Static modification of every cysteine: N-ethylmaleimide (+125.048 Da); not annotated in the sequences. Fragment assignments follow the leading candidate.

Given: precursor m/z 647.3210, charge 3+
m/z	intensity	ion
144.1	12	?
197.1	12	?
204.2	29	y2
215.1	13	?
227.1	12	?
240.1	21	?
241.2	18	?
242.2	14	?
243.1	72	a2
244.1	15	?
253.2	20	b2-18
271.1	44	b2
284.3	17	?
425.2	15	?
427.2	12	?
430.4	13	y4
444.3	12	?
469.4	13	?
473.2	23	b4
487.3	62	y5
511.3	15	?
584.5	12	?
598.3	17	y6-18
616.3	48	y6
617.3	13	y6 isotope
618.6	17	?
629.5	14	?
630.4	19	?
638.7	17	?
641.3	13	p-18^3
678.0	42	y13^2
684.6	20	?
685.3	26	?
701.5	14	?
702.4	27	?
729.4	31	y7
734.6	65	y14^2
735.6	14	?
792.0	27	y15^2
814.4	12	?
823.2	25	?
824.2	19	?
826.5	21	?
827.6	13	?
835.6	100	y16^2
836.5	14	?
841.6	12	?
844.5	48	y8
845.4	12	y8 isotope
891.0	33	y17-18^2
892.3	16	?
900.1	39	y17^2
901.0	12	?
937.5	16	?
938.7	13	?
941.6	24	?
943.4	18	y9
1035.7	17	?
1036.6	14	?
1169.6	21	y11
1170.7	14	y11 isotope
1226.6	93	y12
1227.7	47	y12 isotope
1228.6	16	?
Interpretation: [+42.0106]-VESDLKGPEVDIEGPEGK
P(correct): 75%

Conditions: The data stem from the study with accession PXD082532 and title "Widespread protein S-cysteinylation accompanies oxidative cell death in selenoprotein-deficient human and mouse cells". The study's record names Homo sapiens and Mus musculus. The sample: extract: in-gel tryptic digest. Proteolysis: trypsin. Acquisition details: instrument Orbitrap Fusion Lumos, fragmentation HCD. Fragment tolerance: 0.5 m/z.